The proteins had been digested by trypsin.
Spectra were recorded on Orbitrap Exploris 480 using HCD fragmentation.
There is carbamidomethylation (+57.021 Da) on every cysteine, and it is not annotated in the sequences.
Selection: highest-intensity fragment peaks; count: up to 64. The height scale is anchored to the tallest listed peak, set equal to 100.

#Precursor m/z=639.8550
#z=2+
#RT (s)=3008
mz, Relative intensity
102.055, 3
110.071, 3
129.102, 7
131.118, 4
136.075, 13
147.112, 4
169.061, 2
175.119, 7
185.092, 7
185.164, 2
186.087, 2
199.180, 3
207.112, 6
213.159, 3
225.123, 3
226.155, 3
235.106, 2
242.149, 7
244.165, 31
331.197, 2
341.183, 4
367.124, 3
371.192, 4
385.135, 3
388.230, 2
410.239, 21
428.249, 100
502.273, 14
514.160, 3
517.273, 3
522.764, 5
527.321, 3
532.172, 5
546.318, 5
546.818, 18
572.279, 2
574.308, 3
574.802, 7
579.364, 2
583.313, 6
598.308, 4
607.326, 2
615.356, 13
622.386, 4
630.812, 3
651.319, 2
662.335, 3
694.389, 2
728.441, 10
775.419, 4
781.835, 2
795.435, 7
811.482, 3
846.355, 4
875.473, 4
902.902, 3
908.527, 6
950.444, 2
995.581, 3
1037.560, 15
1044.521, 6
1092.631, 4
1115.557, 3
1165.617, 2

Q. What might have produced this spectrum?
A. IQELTDKIYR 0.99

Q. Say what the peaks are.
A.
E immonium	102.055
Y immonium	136.075
y1	175.119
b2-NH3	225.123
b2	242.149
b3	371.192
y9-H2O 2+	574.308
y9-NH3 2+	574.802
y4	579.364
y9 2+	583.313
y5	694.389
y6	795.435
y7	908.527
y8	1037.560
y9	1165.617
Probably co-isolated: EGSEM[Oxidation]LINNVR, 2+, precursor 639.31. Ions: y3 388.230, y4 502.273, y5 615.356, y6 728.441, y7 875.473